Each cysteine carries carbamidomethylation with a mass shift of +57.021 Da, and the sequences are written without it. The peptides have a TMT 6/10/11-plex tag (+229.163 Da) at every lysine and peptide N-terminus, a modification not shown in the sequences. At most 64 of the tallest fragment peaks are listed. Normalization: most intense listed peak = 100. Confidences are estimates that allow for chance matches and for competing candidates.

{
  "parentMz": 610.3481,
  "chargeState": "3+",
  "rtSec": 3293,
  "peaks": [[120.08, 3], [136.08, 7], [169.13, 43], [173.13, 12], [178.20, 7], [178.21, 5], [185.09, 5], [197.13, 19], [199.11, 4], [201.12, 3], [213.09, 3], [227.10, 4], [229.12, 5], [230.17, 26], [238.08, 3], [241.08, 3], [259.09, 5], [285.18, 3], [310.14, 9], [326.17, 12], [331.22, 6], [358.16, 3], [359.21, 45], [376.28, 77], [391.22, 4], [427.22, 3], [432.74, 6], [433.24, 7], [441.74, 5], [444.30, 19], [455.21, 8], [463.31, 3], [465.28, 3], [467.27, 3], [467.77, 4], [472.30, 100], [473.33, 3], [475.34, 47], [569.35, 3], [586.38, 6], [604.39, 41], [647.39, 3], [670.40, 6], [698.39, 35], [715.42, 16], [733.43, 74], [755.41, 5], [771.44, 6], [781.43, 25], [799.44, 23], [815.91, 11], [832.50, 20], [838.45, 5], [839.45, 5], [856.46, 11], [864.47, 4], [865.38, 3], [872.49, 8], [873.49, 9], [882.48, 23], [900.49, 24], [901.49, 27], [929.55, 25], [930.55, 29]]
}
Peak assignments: 376.28 -> y1 | 475.34 -> y2 | 604.39 -> y3 | 733.43 -> y4 | 832.50 -> y5 | 929.55 -> y6 | 465.28 -> y6 2+ | 359.21 -> b1 | 472.30 -> b2 | 569.35 -> b3 | 698.39 -> b4 | 799.44 -> b5 | 900.49 -> b6 | 586.38 -> y3-H2O | 715.42 -> y4-H2O | 781.43 -> b5-H2O | 882.48 -> b6-H2O | 331.22 -> a1 | 444.30 -> a2 | 670.40 -> a4 | 771.44 -> a5 | 872.49 -> a6 | 169.13 -> internal PV-CO | 197.13 -> internal PV | 199.11 -> internal TP | 201.12 -> internal VE-CO | 227.10 -> internal PE | 229.12 -> internal VE | 241.08 -> internal EE-H2O | 259.09 -> internal EE | 326.17 -> internal PVE | 358.16 -> internal VEE | 427.22 -> internal TPVE | 455.21 -> internal PVEE | 230.17 -> whole tag | 901.49 -> b6 iso1 | 930.55 -> y6 iso1
Rank 1: EIPETTPVEEVK (99%)
Modifications: only the fixed ones
Monoisotopic mass: 1828.0235 Da
Precursor error: -0.6 ppm
Explained intensity: 85%
Cleavages seen: 11 of 11
Protein: La-related protein 4 (Larp4, Q8BWW4)
Protein positions: 201-212
Protein's organism: Mus musculus
Precursor neutral mass: 1828.022 Da
Residues the ladder does not order: none

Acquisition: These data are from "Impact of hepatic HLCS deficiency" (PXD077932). The sample under study is from Mus musculus. The proteins were cleaved with trypsin. The peptide ions were fragmented by HCD; the mass spectrometer was Orbitrap Fusion Lumos.